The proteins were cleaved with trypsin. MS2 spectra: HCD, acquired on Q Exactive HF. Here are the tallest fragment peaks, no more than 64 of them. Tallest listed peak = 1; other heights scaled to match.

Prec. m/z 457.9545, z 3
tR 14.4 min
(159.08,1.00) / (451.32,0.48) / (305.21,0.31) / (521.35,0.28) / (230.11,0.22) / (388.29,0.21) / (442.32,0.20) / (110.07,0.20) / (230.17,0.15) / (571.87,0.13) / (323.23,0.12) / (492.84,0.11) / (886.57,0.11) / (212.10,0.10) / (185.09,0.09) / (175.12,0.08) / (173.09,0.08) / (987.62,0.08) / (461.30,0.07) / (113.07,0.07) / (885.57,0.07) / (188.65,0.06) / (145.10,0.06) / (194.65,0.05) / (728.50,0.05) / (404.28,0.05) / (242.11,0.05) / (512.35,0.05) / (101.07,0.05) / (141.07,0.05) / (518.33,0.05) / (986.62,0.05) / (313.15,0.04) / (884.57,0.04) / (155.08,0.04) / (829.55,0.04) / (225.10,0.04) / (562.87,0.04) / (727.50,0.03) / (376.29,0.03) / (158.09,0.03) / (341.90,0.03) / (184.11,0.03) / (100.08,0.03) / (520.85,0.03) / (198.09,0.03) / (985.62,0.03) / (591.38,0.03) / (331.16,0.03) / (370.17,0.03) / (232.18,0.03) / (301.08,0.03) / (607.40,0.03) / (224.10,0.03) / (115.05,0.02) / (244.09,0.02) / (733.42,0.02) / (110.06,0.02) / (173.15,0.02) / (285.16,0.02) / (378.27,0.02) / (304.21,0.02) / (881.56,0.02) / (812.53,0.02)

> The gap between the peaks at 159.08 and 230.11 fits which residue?
The spacing of 71.03 matches alanine (A), whose residue mass is 71.04.

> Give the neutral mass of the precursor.
Neutral mass = 3 × (m/z − 1.00728) = 1370.842 Da.

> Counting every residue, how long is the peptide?
It contains 8 residues.

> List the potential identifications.
1. TGATGTK[+304.2071]K[+304.2071], probability 0.99

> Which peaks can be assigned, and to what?
y1 +K[+304.2071] = 451.32; y2++ +K[+304.2071] = 442.32; y3++ +T = 492.84; y4++ +G = 521.35; y5++ +T = 571.87; y6++ +A = 607.40; b2 +TG = 159.08; b3 +A = 230.11; b4 +T = 331.16; y4-H2O++ = 512.35; y5-H2O++ = 562.87; b2-H2O = 141.07; b3-H2O = 212.10; b4-H2O = 313.15; b5-H2O = 370.17; int AT-CO = 145.10; int AT-H2O = 155.08; int AT = 173.09; int GTK[+304.2071] = 591.38; whole tag = 305.21

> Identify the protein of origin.
Geranylgeranyl diphosphate reductase, chloroplastic (CHLP, Q9CA67), residues 194 to 201.